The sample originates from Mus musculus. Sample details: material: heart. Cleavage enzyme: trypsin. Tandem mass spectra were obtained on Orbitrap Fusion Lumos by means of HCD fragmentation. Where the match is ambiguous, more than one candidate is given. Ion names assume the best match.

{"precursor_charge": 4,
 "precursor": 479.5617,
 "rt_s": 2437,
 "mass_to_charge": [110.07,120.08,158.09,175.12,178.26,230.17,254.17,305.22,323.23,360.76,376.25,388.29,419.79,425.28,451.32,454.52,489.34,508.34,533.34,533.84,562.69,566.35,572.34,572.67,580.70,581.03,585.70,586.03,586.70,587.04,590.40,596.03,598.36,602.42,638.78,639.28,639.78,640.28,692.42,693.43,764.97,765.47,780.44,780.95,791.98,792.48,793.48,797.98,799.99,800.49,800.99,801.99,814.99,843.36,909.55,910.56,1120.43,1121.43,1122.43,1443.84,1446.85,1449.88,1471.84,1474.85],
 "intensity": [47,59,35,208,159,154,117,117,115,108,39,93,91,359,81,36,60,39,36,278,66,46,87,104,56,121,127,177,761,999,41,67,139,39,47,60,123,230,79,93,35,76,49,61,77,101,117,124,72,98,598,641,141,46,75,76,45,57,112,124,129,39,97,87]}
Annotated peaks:
y1-NH3 158.09
y1 175.12
tag ion 305.22
y3^2 360.76
b2^2 419.79
y4^2 425.28
b4^2 533.84
b7^3 581.03
b5^2 598.36
Assignment: [+304.2071]-TK[+304.2071]LDELK[+304.2071]R
Probability correct: 90%
Other possibilities: nothing close
Modified residues: a TMTpro tag on the N-terminus, a TMTpro tag on K2 and a TMTpro tag on K7; Calculated monoisotopic mass: 1914.2084 Da; Error: +4.9 ppm; Bond coverage: 4 of 7; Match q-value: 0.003; Protein match: Nucleobindin-1 (Nucb1, Q02819); Position in protein: 97-104; Precursor neutral mass: 1914.218 Da; Order not shown by the fragments: T1-K2, L3-D4, L6-K7